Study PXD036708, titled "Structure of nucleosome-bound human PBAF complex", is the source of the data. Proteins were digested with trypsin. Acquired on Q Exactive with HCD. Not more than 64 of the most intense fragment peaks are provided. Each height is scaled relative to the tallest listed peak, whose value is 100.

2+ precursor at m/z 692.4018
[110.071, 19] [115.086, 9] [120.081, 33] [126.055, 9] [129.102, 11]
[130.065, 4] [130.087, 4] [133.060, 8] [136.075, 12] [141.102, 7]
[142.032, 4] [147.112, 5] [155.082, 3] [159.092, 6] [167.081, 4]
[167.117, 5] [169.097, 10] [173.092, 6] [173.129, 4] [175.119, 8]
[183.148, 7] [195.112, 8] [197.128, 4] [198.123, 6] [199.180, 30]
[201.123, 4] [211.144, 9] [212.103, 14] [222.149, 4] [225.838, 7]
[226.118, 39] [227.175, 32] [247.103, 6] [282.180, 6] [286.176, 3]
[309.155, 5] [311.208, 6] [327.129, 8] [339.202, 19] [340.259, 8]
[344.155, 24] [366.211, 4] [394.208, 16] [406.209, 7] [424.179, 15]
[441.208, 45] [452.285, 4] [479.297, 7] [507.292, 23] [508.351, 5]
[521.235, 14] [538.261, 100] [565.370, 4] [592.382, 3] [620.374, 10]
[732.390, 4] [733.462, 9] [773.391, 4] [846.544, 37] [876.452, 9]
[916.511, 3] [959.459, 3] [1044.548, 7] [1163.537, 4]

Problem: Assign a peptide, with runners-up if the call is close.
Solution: {"LILPAPQIPPPNN": 0.99}

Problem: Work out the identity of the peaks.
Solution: 133.060 y1, 141.102 int PA-CO, 167.117 int PP-CO, 169.097 int PA, 183.148 int LP-CO, 195.112 int PP, 198.123 int PQ-CO, 199.180 a2, 211.144 int LP, 212.103 int PN, 226.118 int PQ, 227.175 b2, 247.103 y2, 282.180 int LPA, 309.155 int PPN, 327.129 y3-NH3, 339.202 int PQI, 340.259 b3, 344.155 y3, 394.208 int PAPQ, 406.209 int PPPN, 424.179 y4-NH3, 441.208 y4, 507.292 int PAPQI, 508.351 b5, 521.235 y5-NH3, 538.261 y5, 733.462 b7, 846.544 b8, 876.452 y8, 1044.548 y10

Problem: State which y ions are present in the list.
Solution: y1, y2, y3, y4, y5, y8 and y10.